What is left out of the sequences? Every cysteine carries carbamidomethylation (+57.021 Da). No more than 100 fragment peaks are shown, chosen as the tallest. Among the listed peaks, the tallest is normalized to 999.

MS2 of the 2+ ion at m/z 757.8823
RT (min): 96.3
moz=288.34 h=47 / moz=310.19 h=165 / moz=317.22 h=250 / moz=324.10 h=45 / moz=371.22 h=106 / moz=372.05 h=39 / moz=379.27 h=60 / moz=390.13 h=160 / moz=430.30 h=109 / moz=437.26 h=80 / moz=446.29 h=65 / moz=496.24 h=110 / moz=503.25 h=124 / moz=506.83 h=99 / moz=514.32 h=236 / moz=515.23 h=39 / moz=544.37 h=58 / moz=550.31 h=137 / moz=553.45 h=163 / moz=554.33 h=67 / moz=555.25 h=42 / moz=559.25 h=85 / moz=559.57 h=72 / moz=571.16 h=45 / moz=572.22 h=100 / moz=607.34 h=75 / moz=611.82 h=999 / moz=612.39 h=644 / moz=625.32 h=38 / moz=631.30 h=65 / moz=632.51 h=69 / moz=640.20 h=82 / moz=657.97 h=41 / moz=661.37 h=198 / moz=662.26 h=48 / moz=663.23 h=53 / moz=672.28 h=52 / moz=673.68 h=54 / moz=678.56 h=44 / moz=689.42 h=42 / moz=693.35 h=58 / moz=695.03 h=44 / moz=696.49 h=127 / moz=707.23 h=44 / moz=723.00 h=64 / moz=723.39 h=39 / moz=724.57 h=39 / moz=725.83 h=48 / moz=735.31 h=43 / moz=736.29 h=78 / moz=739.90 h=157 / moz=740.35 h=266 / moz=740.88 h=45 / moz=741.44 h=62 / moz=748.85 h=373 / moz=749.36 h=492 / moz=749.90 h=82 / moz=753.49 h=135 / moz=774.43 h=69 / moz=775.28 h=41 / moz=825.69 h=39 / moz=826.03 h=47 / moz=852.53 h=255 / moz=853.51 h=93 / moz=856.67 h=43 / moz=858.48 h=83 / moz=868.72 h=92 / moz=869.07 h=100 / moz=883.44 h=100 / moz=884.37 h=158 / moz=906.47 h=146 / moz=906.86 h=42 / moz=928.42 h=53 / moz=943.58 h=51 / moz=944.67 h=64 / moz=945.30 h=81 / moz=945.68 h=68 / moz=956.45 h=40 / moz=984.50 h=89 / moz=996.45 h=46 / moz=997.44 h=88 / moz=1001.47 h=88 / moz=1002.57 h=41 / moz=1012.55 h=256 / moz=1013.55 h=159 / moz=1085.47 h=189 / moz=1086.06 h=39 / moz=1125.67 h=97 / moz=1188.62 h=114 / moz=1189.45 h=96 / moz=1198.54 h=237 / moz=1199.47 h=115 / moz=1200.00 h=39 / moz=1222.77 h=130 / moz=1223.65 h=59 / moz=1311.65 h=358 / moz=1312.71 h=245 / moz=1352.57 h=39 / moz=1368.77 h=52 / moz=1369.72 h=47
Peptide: [Formyl]-TYPLCVGHEILGK - probable, 90%
Modified residues: formylation on the N-terminus; Molecular formula: C68H107N17O20S; Intensity explained: 43%; Bonds covered: 11 of 12; Order not fixed by the main ion series: G12-K13
Marked peaks: 317.22 [y3] | 390.13 [b3] | 430.30 [y4] | 503.25 [b4] | 506.83 [y9²⁺] | 559.25 [y5] | 611.82 [y11²⁺] | 663.23 [b5] | 693.35 [y12²⁺] | 696.49 [y6] | 749.36 [precursor-H2O²⁺] | 753.49 [y7] | 852.53 [y8] | 853.51 [y8 isotope] | 928.42 [a8] | 956.45 [b8] | 1012.55 [y9] | 1013.55 [y9 isotope] | 1085.47 [b9] | 1125.67 [y10] | 1198.54 [b10] | 1199.47 [b10 isotope] | 1222.77 [y11] | 1223.65 [y11 isotope] | 1311.65 [b11] | 1312.71 [b11 isotope]

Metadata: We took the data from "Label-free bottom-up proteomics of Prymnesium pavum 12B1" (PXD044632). The material is from Prymnesium parvum. Bottom-up label-free proteomics of the haptophyte alga Prymnesium parvum strain 12B1, aimed at finding tryptic peptides that confirm expression of the putative giant PKZILLA polyketide synthase proteins. One cell pellet was digested and injected three times as technical replicates. Conditions of this sample: strain: 12B1; material: lyophilized cell pellet; extract: tryptic peptides (urea/SDS lysate). Digestion: trypsin. Instrument and fragmentation method: Orbitrap Fusion, CID. The fragment scans are low resolution (about ±0.5 m/z).